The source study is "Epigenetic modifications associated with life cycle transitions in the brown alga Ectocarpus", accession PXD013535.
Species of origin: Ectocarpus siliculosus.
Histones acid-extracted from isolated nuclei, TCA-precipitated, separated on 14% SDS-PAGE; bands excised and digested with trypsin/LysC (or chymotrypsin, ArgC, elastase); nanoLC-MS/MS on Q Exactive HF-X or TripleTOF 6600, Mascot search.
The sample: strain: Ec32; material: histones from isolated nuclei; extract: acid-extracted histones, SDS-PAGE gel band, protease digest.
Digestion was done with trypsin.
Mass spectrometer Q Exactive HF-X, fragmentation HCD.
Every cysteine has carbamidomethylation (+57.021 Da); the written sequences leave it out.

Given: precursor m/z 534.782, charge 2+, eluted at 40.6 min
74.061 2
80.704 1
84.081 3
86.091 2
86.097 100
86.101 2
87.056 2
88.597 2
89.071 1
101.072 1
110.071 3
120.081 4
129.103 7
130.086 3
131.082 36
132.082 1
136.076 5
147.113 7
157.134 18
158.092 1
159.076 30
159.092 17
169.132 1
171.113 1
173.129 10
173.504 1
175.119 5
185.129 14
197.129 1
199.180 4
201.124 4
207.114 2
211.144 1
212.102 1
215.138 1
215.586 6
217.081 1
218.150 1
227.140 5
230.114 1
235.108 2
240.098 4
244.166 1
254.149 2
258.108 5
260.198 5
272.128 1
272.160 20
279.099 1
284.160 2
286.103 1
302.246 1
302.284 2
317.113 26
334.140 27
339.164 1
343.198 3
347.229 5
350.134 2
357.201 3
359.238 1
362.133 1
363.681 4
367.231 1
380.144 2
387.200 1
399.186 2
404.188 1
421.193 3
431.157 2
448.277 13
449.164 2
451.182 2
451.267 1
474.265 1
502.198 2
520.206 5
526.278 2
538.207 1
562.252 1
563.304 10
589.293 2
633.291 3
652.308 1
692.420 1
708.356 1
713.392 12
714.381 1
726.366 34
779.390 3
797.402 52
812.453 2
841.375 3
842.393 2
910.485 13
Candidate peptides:
  SAIAYDTSIK (secure, 99%)
Mods: none
Formula: C47H77N11O17
Matched intensity: 68%
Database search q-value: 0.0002
From protein: ATP synthase subunit gamma, mitochondrial (Esi_0063_0125, D7G5C6)
Location: 193-202
Taxon: Ectocarpus siliculosus
Precursor neutral mass: 1067.549 Da
Peaks accounted for:
147.113	y_1
260.198	y_2
347.229	y_3
448.277	y_4
563.304	y_5
726.366	y_6
797.402	y_7
910.485	y_8
159.076	b_2
272.160	b_3
343.198	b_4
129.103	y_1-H2O
130.086	y_1-NH3
708.356	y_6-H2O
779.390	y_7-H2O
254.149	b_3-H2O
131.082	a_2
244.166	a_3
157.134	AI-CO internal
173.129	SI-CO internal
185.129	AI internal
201.124	SI internal
207.114	AY-CO internal
217.081	DT internal
235.108	AY internal
279.099	YD internal
350.134	AYD internal
362.133	YDT-H2O internal
380.144	YDT internal
451.182	AYDT internal
74.061	T immonium
84.081	K-NH3 immonium
86.097	L/I immonium
136.076	Y immonium